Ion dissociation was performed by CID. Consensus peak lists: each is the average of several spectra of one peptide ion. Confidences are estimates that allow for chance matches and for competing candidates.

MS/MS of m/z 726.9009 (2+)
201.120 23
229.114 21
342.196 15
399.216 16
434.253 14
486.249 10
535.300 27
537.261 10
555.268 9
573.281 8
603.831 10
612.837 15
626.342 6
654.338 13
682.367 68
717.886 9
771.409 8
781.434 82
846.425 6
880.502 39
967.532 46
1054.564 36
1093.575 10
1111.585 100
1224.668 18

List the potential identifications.
DLLGSSVVFTSVTK
Posterior probability: 99%

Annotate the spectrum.
1111.59 is y11, 781.43 is y7, 682.37 is y6, 967.53 is y9, 880.50 is y8, 1054.56 is y10, 535.30 is y5, 201.12 is a2, 229.11 is b2, 1224.67 is y12, 399.22 is b4, 342.20 is b3, 612.84 is y12^2, 434.25 is y4, 654.34 is b7-H2O, 1093.58 is y11-H2O, 603.83 is y12-H2O^2, 486.25 is b5, 555.27 is b6-H2O, 717.89 is prec-H2O^2, 573.28 is b6, 771.41 is b8